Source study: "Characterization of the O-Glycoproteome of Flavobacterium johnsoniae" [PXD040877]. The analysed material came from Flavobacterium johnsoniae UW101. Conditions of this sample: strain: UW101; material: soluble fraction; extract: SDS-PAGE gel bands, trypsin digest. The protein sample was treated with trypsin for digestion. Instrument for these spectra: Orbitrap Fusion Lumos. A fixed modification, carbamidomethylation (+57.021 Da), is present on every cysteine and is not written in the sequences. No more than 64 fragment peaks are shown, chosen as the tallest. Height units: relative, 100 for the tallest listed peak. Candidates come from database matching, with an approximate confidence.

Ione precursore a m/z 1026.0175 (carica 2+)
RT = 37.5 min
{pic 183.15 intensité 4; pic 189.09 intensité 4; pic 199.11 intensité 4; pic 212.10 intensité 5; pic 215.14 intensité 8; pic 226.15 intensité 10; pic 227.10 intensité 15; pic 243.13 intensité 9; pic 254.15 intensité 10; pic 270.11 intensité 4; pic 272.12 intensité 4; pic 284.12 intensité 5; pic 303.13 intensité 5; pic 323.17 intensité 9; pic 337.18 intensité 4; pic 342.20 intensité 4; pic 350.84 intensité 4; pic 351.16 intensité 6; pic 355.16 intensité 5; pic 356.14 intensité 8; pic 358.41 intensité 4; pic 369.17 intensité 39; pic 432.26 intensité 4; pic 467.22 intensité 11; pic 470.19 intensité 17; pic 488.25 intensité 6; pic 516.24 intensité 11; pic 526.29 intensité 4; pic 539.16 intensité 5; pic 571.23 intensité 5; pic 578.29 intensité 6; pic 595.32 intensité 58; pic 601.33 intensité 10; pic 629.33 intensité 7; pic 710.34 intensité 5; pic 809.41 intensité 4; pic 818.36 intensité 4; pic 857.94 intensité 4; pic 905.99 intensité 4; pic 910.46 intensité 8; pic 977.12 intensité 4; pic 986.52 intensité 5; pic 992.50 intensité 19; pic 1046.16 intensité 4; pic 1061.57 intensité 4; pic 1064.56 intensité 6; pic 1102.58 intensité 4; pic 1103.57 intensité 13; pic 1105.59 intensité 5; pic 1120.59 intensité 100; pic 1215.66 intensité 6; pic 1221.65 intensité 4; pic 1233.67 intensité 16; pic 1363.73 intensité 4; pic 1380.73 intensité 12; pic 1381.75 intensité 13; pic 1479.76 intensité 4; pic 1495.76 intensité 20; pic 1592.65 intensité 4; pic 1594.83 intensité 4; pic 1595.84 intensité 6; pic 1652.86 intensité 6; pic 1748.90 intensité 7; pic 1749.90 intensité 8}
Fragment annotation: 432.26: y3 +REK | 595.32: y4 +Y | 710.34: y5 +D | 809.41: y6 +V | 910.46: y7 +T | 1120.59: y9 +PL | 1233.67: y10 +L | 1380.73: y11 +F | 1495.76: y12 +D | 1594.83: y13 +V | 1748.90: y15 +PG | 189.09: b2 +TS | 303.13: b3 +N | 818.36: b8 | 578.29: y4-NH3 | 1102.58: y9-H2O | 1103.57: y9-NH3 | 1215.66: y10-H2O | 1363.73: y11-NH3 | 212.10: internal NP | 215.14: internal LT | 254.15: internal PGV | 272.12: internal GVD | 369.17: internal PGVD | 516.24: internal PGVDF | 526.29: internal PLTVD | 629.33: internal PGVDFL | 1381.75: y11+i | 1595.84: y13+i | 1749.90: y15+i
Best match: TSNPGVDFLPLTVDYREK - 0.99
Molecular formula: C92H143N23O30; Monoisotopic mass: 2050.0371 Da; Mass error: -8.1 ppm; Share of listed intensity explained: 65%; Bond coverage: 12 of 17; Source protein: Polyribonucleotide nucleotidyltransferase (pnp, A5FJZ1); Residues: 51-68; Neutral mass: 2050.020 Da; Order not shown by the fragments: T1-S2, P4-G5, P10-L11, R16-K18